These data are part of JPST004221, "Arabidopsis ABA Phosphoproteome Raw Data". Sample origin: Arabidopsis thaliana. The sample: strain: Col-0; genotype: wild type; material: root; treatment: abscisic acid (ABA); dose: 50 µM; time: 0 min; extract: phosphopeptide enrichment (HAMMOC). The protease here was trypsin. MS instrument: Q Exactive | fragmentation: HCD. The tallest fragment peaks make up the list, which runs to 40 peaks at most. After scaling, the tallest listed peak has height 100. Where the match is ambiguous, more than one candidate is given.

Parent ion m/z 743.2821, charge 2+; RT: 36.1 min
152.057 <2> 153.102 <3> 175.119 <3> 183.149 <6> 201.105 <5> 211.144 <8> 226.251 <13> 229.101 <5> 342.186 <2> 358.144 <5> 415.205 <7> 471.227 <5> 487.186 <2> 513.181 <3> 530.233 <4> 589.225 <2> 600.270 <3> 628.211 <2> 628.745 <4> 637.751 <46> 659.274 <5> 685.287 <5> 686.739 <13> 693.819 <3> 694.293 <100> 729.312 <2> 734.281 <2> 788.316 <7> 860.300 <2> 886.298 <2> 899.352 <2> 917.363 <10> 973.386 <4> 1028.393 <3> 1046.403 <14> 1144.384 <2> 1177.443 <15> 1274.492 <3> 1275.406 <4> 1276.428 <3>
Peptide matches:
  LPMEEEEDGGGS[Phospho]R: almost certain
Mods: phosphorylation on S12
Formula: C55H89N16O28PS
Calculated monoisotopic mass: 1484.5491 Da
Explained intensity: 88%
Backbone bonds with an ion: 9 of 12
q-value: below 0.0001
Source protein: AT-hook motif nuclear-localized protein 20 (AHL20, Q8GWQ2)
Position in protein: 214-226
Explained peaks: y1 = 175.119, a2 = 183.149, int(PM-CO) = 201.105, b2 = 211.144, int(PM) = 229.101, b3 = 342.186, int(PME) = 358.144, y5-H3PO4 = 415.205, b4 = 471.227, int(PMEE) = 487.186, y5 = 513.181, y6-H3PO4 = 530.233, y11-H3PO4++ = 589.225, b5 = 600.270, y6 = 628.211, y12-H3PO4++ = 637.751, y7-H3PO4 = 659.274, y12++ = 686.739, parent-H3PO4++ = 694.293, b6 = 729.312, parent-H2O++ = 734.281, y8-H3PO4 = 788.316, y8 = 886.298, y9-H3PO4 = 917.363, b8 = 973.386, y10-H3PO4 = 1046.403, y10 = 1144.384, y11-H3PO4 = 1177.443, y12-H3PO4 = 1274.492, y11 = 1275.406